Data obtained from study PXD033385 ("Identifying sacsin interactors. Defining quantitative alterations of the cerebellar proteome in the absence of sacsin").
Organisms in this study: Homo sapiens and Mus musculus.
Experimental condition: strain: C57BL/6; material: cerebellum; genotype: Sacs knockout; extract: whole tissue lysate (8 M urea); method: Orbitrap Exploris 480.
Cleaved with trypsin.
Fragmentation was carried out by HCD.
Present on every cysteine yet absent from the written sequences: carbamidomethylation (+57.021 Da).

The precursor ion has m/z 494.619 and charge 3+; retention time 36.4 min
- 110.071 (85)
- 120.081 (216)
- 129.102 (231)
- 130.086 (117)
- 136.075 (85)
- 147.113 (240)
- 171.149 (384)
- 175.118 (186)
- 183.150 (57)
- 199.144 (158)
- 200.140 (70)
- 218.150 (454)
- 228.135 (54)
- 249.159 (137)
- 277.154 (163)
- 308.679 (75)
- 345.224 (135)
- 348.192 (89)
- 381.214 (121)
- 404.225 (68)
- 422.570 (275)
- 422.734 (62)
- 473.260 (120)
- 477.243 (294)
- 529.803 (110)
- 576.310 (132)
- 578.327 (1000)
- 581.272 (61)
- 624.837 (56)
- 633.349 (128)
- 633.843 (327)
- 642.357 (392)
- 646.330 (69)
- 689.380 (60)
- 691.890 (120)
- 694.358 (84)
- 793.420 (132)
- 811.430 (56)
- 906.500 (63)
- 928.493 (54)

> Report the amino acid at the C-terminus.
The residue is arginine (R).

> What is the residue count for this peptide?
Number of residues: 13.

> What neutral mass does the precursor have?
1480.835 Da, which is the difference m/z − 1.00728 multiplied by 3.

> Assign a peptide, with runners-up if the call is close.
1) VVQPLTLDRDVAR 99%

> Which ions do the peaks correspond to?
* 171.149 = a2
* 175.118 = y1
* 199.144 = b2
* 200.140 = int. VQ-CO
* 228.135 = int. VQ
* 308.679 = y5++
* 345.224 = y3
* 422.734 = y7++
* 473.260 = y8++
* 529.803 = y9++
* 578.327 = y10++
* 633.349 = y11-H2O++
* 633.843 = y11-NH3++
* 642.357 = y11++
* 691.890 = y12++
* 928.493 = y8-NH3